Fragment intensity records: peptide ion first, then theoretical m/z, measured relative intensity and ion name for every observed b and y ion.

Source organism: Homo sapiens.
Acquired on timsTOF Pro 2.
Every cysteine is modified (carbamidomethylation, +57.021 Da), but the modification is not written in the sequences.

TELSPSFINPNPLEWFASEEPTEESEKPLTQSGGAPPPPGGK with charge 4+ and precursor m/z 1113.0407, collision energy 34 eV
(325.187,932) [y7 2+]
(431.214,596) [b4]
(615.298,529) [b6]
(649.367,479) [y7]
(720.404,646) [y8]
(762.367,613) [b7]
(777.425,176) [y9]
(834.447,579) [y10]
(852.949,663) [y18 2+]
(875.451,999) [b8]
(921.479,579) [y11]
(1081.042,353) [y22 2+]
(1145.563,479) [y23 2+]
(1200.589,109) [b11]
(1210.085,613) [y24 2+]
(1253.601,470) [y25 2+]
(1289.119,596) [y26 2+]
(1360.722,470) [y15]
(1362.654,311) [y27 2+]

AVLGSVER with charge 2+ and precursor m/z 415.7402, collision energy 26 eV
(284.197,255) [b3]
(304.162,412) [y2]
(490.262,485) [y4]
(547.283,748) [y5]
(660.367,999) [y6]
(759.436,218) [y7]

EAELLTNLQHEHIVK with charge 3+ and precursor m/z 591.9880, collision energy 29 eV
(330.130,140) [b3]
(445.746,217) [y7 2+]
(496.324,126) [y4]
(502.288,314) [y8 2+]
(556.298,148) [b5]
(559.309,257) [y9 2+]
(609.833,362) [y10 2+]
(625.367,60) [y5]
(666.375,999) [y11 2+]
(708.349,134) [b12 2+]
(722.917,360) [y12 2+]
(762.426,106) [y6]
(787.438,360) [y13 2+]
(822.957,29) [y14 2+]
(884.472,31) [b8]
(890.484,66) [y7]
(1117.611,68) [y9]
(1218.659,103) [y10]

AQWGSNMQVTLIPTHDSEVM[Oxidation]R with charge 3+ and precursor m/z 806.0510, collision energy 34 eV
(200.103,449) [b2]
(386.182,208) [b3]
(421.223,247) [y3]
(443.204,281) [b4]
(445.195,56) [y7 2+]
(530.236,421) [b5]
(544.245,769) [y9 2+]
(600.788,432) [y10 2+]
(637.297,382) [y5]
(644.279,152) [b6]
(707.853,410) [y12 2+]
(757.388,460) [y13 2+]
(775.319,213) [b7]
(821.417,370) [y14 2+]
(886.937,225) [y15 2+]
(889.383,331) [y7]
(903.378,432) [b8]
(943.959,376) [y16 2+]
(987.475,247) [y17 2+]
(990.431,135) [y8]
(998.465,247) [b18 2+]
(1015.985,836) [y18 2+]
(1087.484,730) [y9]
(1103.494,247) [b10]
(1109.025,999) [y19 2+]
(1200.568,382) [y10]
(1216.578,213) [b11]
(1313.652,286) [y11]
(1329.662,56) [b12]

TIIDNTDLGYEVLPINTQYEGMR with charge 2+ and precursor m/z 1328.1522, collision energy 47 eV
(557.293,876) [b5]
(773.368,403) [b7]
(884.393,614) [y7]
(886.452,579) [b8]
(943.473,999) [b9]
(998.436,841) [y8]
(1106.536,175) [b10]
(1208.573,754) [y10]
(1235.579,579) [b11]
(1321.657,683) [y11]
(1334.647,631) [b12]
(1447.731,789) [b13]

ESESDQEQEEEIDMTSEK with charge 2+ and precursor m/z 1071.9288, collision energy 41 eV
(276.155,985) [y2]
(346.124,361) [b3]
(363.187,930) [y3]
(464.235,721) [y4]
(548.183,500) [b5]
(595.276,999) [y5]
(676.242,527) [b6]
(710.303,666) [y6]
(805.285,527) [b7]
(823.387,736) [y7]
(952.429,153) [y8]
(1081.472,597) [y9]
(1191.428,555) [b10]
(1210.514,333) [y10]
(1338.573,333) [y11]
(1467.616,666) [y12]

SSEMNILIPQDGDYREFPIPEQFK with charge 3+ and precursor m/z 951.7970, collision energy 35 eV
(549.197,320) [b5]
(662.281,781) [b6]
(727.377,577) [y11 2+]
(761.419,692) [y6]
(775.365,999) [b7]
(860.404,871) [b15 2+]
(888.450,320) [b8]
(983.471,858) [y16 2+]